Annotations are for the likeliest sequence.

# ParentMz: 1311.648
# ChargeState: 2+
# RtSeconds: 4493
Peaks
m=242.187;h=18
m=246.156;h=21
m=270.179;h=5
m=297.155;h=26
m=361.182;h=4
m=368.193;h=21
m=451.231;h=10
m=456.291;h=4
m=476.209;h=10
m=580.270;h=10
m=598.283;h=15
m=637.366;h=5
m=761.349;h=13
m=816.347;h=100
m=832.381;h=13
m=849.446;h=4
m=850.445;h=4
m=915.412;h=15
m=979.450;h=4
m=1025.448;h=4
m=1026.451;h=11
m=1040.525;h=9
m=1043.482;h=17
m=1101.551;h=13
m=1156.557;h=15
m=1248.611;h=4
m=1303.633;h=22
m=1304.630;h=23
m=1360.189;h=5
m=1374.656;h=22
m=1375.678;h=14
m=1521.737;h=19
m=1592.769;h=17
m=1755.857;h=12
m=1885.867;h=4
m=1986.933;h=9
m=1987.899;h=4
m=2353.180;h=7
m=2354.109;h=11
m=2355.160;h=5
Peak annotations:
ion	m/z
y7	816.35
internal PAQ	297.16
y11 M+1	1304.63
y12	1374.66
y11	1303.63
y2	246.16
internal PAQA	368.19
y13	1521.74
a2	242.19
y14	1592.77
y9	1043.48
y8	915.41
internal PAQATE	598.28
y10	1156.56
b10	1101.55
y15	1755.86
y9-NH3	1026.45
y4	476.21
b6	637.37
b2	270.18
b8-NH3	850.45
b8-H2O	849.45
b11	1248.61
y9-H2O	1025.45
y3	361.18
Candidate sequences:
#1 [Carbamidomethyl]-VLPAQATEYAFAFIQVPQDDDAR - 0.70

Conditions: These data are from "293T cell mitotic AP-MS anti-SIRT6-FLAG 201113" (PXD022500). Source species: Homo sapiens. The sample: strain: HEK293T; material: cells; treatment: paclitaxel (mitotic arrest); time: mitosis; medium: DMEM with 10% fetal bovine serum; extract: anti-FLAG immunoprecipitation, in-gel digest. The protein sample was treated with trypsin for digestion. The fragmentation method was HCD, and the measurements were made on Q Exactive HF.